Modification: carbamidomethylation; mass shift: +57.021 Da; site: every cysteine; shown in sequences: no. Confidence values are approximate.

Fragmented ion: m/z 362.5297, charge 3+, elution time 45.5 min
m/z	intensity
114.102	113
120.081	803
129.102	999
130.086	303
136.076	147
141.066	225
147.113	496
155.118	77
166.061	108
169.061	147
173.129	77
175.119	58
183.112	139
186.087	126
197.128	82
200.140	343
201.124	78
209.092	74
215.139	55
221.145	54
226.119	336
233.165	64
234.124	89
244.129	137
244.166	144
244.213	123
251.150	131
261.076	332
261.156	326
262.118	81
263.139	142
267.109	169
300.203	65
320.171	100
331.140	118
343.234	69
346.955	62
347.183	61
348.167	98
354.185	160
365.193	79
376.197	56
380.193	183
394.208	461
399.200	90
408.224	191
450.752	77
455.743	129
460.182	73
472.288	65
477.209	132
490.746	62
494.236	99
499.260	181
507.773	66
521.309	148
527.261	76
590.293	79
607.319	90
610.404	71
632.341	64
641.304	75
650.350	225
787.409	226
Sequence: ANIHELFNK [confident, 99%]
Elemental formula: C49H76N14O14
Error: +0.7 ppm
Cleavages seen: 8 of 8
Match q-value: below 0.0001
Species: Entamoeba histolytica
Measured neutral mass: 1084.567 Da
Fragment assignments: 147.113: y1; 261.156: y2; 408.224: y3; 521.309: y4; 650.350: y5; 787.409: y6; 394.208: y6 2+; 263.139: y6 3+; 450.752: y7 2+; 507.773: y8 2+; 186.087: b2; 129.102: y1-H2O; 130.086: y1-NH3; 244.129: y2-NH3; 632.341: y5-H2O; 499.260: y8-NH3 2+; 169.061: b2-NH3; 365.193: int. NIH; 380.193: int. IHE; 494.236: int. NIHE; 527.261: int. HELF; 120.081: imm F

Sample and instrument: Taxonomy: Entamoeba histolytica HM-1:IMSS. Conditions of this sample: strain: HM-1:IMSS; material: trophozoites; genotype: HA-EhRacM overexpression; treatment: DSP crosslinking; medium: BIS medium; extract: anti-HA co-immunoprecipitation eluate. Proteins were proteolysed with trypsin. For these measurements the instrument was Orbitrap Fusion Lumos.